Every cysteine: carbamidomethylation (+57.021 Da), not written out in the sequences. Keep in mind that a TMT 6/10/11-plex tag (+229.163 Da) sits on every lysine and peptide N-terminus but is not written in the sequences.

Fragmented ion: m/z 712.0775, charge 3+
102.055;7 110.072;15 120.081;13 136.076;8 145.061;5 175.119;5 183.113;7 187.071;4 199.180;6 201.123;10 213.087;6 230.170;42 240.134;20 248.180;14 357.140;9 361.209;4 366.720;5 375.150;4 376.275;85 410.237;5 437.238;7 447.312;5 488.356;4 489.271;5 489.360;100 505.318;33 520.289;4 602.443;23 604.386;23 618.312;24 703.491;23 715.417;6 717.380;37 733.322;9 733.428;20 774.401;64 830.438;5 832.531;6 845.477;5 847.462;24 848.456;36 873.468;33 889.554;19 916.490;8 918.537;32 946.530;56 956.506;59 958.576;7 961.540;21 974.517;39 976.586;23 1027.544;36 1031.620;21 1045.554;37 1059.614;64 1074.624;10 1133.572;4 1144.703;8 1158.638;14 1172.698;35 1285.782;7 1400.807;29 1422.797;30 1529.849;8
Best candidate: MQEVGVTAISGETIIK
Est. probability: 99%
Matched intensity: 56%
Bond coverage: 15 of 15
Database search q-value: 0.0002
Source protein: Alanine dehydrogenase 1 (ald1, P63478)
Residues: 105-120
Protein's organism: Staphylococcus aureus
Neutral mass: 2133.211 Da
Residues whose order the peaks leave open: none
Fragment matches:
102.055;7 [imm E] 110.072;15 [n/a] 120.081;13 [n/a] 136.076;8 [n/a] 145.061;5 [int SG] 175.119;5 [n/a] 183.113;7 [int VT-H2O] 187.071;4 [int GE] 199.180;6 [n/a] 201.123;10 [int VT] 213.087;6 [n/a] 230.170;42 [tag ion] 240.134;20 [n/a] 248.180;14 [n/a] 357.140;9 [n/a] 361.209;4 [b1] 366.720;5 [n/a] 375.150;4 [int SGET] 376.275;85 [y1] 410.237;5 [n/a] 437.238;7 [n/a] 447.312;5 [n/a] 488.356;4 [n/a] 489.271;5 [b2] 489.360;100 [y2] 505.318;33 [n/a] 520.289;4 [n/a] 602.443;23 [y3] 604.386;23 [n/a] 618.312;24 [b3] 703.491;23 [y4] 715.417;6 [n/a] 717.380;37 [b4] 733.322;9 [n/a] 733.428;20 [n/a] 774.401;64 [b5] 830.438;5 [n/a] 832.531;6 [y5] 845.477;5 [a6] 847.462;24 [n/a] 848.456;36 [n/a] 873.468;33 [b6] 889.554;19 [y6] 916.490;8 [n/a] 918.537;32 [n/a] 946.530;56 [n/a] 956.506;59 [b7-H2O] 958.576;7 [y7-H2O] 961.540;21 [n/a] 974.517;39 [b7] 976.586;23 [y7] 1027.544;36 [b8-H2O] 1031.620;21 [n/a] 1045.554;37 [b8] 1059.614;64 [n/a] 1074.624;10 [n/a] 1133.572;4 [n/a] 1144.703;8 [n/a] 1158.638;14 [b9] 1172.698;35 [n/a] 1285.782;7 [n/a] 1400.807;29 [y12-NH3] 1422.797;30 [n/a] 1529.849;8 [n/a]

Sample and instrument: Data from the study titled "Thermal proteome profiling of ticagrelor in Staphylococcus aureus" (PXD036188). Sample origin: Staphylococcus aureus. Cells or lysate treated with ticagrelor doses, heated across a temperature range; soluble protein collected, processed by modified SP3, trypsin-digested, TMT-labelled, analysed by shotgun LC-MS/MS on a Q Exactive Orbitrap. The sample: tmt mix: ticagrelor doses and temperatures (2D thermal proteome profiling). Proteolysis was carried out with trypsin. Source instrument: Q Exactive.